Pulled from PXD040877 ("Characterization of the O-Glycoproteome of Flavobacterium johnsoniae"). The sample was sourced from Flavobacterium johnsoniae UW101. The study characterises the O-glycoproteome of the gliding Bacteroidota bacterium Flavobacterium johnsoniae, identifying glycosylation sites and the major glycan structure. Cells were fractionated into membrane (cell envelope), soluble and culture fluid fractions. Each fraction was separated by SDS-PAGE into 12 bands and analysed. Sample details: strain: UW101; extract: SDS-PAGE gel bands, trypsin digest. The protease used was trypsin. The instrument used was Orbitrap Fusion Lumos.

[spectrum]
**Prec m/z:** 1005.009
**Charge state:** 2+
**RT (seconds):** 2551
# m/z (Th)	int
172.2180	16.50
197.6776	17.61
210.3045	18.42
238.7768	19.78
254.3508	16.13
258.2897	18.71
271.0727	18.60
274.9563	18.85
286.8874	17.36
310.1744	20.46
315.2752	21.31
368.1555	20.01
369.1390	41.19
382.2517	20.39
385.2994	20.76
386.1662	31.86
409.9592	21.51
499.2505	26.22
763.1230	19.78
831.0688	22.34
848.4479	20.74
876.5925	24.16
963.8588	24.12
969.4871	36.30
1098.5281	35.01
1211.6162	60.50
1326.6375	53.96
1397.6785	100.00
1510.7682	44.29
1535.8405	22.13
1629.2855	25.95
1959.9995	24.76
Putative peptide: QADALIADLEKNNFGYAR - 90%
Molecular formula: C88H137N25O29
Calculated monoisotopic mass: 2008.0014 Da
Explained intensity: 50%
Bonds covered: 7 of 17
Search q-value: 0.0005
Species: Flavobacterium johnsoniae
Peaks accounted for:
- b4-H2O, 368.1555
- b4-NH3, 369.1390
- b4, 386.1662
- b5, 499.2505
- y8, 969.4871
- y9, 1098.5281
- y10, 1211.6162
- y11, 1326.6375
- y12, 1397.6785
- y13, 1510.7682